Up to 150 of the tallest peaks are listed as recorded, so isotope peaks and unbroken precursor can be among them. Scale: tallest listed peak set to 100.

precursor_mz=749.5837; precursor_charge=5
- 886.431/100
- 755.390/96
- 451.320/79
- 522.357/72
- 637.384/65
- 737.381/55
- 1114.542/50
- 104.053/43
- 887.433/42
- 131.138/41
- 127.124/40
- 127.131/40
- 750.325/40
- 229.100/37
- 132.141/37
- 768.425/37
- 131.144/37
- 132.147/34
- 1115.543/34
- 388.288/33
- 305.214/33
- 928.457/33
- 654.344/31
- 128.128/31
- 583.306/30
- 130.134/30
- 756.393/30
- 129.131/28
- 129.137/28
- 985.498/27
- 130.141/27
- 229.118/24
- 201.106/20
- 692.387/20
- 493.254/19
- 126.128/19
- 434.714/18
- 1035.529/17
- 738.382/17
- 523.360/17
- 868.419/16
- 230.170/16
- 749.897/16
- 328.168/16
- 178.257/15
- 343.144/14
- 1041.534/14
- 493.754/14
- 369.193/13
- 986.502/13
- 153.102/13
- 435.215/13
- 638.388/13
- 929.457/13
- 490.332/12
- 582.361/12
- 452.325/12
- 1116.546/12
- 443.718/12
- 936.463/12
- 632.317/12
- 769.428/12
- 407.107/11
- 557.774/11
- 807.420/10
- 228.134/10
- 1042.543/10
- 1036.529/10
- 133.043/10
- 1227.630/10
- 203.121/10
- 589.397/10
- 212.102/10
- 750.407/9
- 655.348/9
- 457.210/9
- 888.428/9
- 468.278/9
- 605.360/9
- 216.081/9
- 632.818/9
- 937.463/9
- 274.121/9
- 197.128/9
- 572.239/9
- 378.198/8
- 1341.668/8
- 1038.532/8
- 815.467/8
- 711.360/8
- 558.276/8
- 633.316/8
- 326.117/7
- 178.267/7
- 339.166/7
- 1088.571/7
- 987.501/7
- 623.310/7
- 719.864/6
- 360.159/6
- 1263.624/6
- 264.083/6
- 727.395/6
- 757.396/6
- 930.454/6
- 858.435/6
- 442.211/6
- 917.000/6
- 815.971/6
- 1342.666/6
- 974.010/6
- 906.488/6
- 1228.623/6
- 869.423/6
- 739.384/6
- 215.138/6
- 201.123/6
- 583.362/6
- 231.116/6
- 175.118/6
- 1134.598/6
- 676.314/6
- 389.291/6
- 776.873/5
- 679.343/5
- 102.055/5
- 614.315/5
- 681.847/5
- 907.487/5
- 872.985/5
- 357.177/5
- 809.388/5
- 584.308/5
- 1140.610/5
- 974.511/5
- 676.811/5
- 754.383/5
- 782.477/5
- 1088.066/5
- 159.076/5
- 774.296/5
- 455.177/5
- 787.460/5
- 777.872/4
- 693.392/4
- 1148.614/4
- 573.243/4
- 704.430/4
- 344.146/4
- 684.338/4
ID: [TMTpro]-YDATMVEINPMVEDSDGK[TMTpro]VLC[Carbamidomethyl]MDAK[TMTpro]
Chance of being right: 99%
Modified residues: a TMTpro tag on the N-terminus, a TMTpro tag on K18, carbamidomethylation on C21 and a TMTpro tag on K25; Error: +2.0 ppm; Intensity explained: 77%; Source protein: Succinate--CoA ligase [ADP-forming] subunit beta, mitochondrial (Sucla2, Q9Z2I9); Position in protein: 250-274; Protein's organism: Mus musculus; Observed mass: 3742.882 Da
Assigned peaks:
imm. E	102.055
imm. M	104.053
reporter ion	126.128
reporter ion	127.124
reporter ion	127.131
reporter ion	128.128
reporter ion	129.131
reporter ion	129.137
reporter ion	130.134
reporter ion	130.141
reporter ion	131.138
reporter ion	131.144
reporter ion	132.141
reporter ion	132.147
imm. C(cam)	133.043
PM-28 internal	201.106
VE-28 internal	201.123
MV-28 internal	203.121
NP internal	212.102
IN internal	228.134
PM internal	229.100
VE internal	229.118
MV internal	231.116
LC[Carbamidomethyl] internal	274.121
tag ion	305.214
PMV internal	328.168
EIN-18 internal	339.166
NPM internal	343.144
VED internal	344.146
EIN internal	357.177
MVE internal	360.159
C[Carbamidomethyl]MD internal	407.107
NPMV internal	442.211
y1	451.320
y1 13C	452.325
PMVE internal	457.210
b1	468.278
GK[TMTpro] internal	490.332
y2	522.357
y2 13C	523.360
PMVED internal	572.239
PMVED internal 13C	573.243
b2	583.306
b2 13C	584.308
GK[TMTpro]V internal	589.397
DGK[TMTpro] internal	605.360
y3	637.384
y3 13C	638.388
b3	654.344
b3 13C	655.348
SDGK[TMTpro] internal	692.387
SDGK[TMTpro] internal 13C	693.392
DGK[TMTpro]V internal	704.430
a4	727.395
b4-18	737.381
b4-18 13C	738.382
b4-18 13C2	739.384
b4	755.390
b4 13C	756.393
b4 13C2	757.396
y4	768.425
y4 13C	769.428
y9^2	815.467
y9^2 13C	815.971
a5	858.435
b5-18	868.419
b5-18 13C	869.423
y10^2	872.985
b5	886.431
b5 13C	887.433
y5	928.457
y5 13C	929.457
y5 13C2	930.454
y12^2	974.010
y12^2 13C	974.511
b6	985.498
b6 13C	986.502
b6 13C2	987.501
y13^2	1038.532
y6	1041.534
y6 13C	1042.543
y14^2	1088.066
y14^2 13C	1088.571
b7	1114.542
b7 13C	1115.543
b7 13C2	1116.546
y7	1140.610
b8	1227.630
b8 13C	1228.623
b9	1341.668
b9 13C	1342.666

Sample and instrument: Sample source (organism): Mus musculus. Experimental condition: material: heart. Proteins were subjected to digestion with trypsin. The measurements used Orbitrap Fusion Lumos as the mass spectrometer and HCD for fragmentation.